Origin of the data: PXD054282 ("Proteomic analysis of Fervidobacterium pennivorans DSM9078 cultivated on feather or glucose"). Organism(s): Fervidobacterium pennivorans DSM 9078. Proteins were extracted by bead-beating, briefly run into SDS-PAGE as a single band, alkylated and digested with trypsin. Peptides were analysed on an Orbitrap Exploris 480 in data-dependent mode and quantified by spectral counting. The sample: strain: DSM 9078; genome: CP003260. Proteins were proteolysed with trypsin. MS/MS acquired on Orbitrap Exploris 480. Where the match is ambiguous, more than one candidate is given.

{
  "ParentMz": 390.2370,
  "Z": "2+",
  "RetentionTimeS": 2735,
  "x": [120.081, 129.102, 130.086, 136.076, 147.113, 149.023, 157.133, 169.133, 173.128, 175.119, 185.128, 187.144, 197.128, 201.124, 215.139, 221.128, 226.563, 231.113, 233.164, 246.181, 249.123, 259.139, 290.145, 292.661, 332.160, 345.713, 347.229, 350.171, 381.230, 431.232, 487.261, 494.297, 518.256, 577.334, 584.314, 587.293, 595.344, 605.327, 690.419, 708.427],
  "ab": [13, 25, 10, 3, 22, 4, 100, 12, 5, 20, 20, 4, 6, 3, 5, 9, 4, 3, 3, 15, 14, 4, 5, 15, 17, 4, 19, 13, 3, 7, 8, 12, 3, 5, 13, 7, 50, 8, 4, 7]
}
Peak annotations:
mz,ion
147.113,y1 +K
246.181,y2 +V
347.229,y3 +T
494.297,y4 +F
595.344,y5 +T
708.427,y6 +L
185.128,b2 +AL
129.102,y1-H2O
130.086,y1-NH3
577.334,y5-H2O
690.419,y6-H2O
345.713,y6-H2O++
157.133,a2
381.230,p-H2O++
173.128,TV-CO internal
187.144,LT-CO internal
197.128,LT-H2O internal
201.124,TV internal
215.139,LT internal
221.128,TF-CO internal
231.113,TF-H2O internal
249.123,TF internal
332.160,TFT-H2O internal
350.171,TFT internal
120.081,imm(F)
Rank 1: ALTFTVK
Probability correct: 99%
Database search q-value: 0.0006; Termini: one end was not made by the enzyme